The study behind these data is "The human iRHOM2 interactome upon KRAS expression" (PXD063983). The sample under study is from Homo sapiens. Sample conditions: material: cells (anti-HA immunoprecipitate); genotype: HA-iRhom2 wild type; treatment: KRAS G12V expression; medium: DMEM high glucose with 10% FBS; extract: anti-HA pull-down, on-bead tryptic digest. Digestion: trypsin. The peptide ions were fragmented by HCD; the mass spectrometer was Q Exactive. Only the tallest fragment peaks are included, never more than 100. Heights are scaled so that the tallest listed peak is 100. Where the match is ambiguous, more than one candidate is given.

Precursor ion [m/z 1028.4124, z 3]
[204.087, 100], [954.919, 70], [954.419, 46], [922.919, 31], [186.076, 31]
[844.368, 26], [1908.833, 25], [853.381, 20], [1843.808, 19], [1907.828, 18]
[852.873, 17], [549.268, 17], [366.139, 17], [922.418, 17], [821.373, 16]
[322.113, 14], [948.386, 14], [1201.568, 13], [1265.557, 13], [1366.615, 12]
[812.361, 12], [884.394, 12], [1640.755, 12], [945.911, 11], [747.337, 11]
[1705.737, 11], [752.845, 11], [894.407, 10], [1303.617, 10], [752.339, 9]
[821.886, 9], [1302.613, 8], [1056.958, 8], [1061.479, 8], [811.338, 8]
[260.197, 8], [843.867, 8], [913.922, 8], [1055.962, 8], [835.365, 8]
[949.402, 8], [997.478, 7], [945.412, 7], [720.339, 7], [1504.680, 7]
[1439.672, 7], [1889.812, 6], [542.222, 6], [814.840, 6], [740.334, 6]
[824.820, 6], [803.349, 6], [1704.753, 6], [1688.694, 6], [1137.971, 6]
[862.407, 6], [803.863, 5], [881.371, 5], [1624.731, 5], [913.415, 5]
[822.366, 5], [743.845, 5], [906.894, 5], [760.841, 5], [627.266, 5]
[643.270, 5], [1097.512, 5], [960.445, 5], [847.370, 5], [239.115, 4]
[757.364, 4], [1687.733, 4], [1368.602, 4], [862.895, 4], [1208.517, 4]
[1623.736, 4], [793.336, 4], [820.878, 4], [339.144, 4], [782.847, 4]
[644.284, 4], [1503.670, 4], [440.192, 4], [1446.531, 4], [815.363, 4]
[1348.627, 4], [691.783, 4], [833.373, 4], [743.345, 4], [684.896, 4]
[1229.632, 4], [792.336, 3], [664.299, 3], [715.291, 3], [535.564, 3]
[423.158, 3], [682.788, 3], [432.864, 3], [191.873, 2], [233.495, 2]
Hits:
1) SN(+1378.48)HTGFLHM(+15.99)DC(+57.02)EIK, probability 0.90
Modified residues: an N-glycan of composition HexNAc2Hex6 on N2, oxidation on M9 and carbamidomethylation on C11
Elemental formula: C123H195N23O64S2
Theoretical neutral mass: 3082.2153 Da
Source protein: Inactive rhomboid protein 2 (RHBDF2, Q6PJF5)
Residues: 583-596
Species: Homo sapiens
Residues whose order the peaks leave open: S1-N2, G5-F6, C11-E12, I13-K14
Peak assignments: 260.20 y2, 549.27 y4, 664.30 y5, 811.34 y6, 948.39 y7, 1061.48 y8, 1265.56 y10, 1366.62 y11, 1503.67 y12, 752.34 y12++, 339.14 b3, 440.19 b4, 644.28 b6, 757.36 b7, 894.41 b8, 747.34 y6-CH4SO, 793.34 y6-H2O, 884.39 y7-CH4SO, 997.48 y8-CH4SO, 1201.57 y10-CH4SO, 1302.61 y11-CH4SO, 1348.63 y11-H2O, 1439.67 y12-CH4SO, 720.34 y12-CH4SO++, 743.35 y12-H2O++, 322.11 b3-NH3, 423.16 b4-NH3, 740.33 b7-NH3, 186.08 ox HexNAc-H2O, 204.09 ox HexNAc, 366.14 ox HexHexNAc, 852.87 Y0++, 954.42 Y1++, 1055.96 Y2++, 1704.75 Y0, 1907.83 Y1, 743.85 y12-H2O++ isotope, 752.85 y12++ isotope, 853.38 Y0++ isotope, 954.92 Y1++ isotope, 1303.62 y11-CH4SO isotope, 1504.68 y12 isotope, 1908.83 Y1 isotope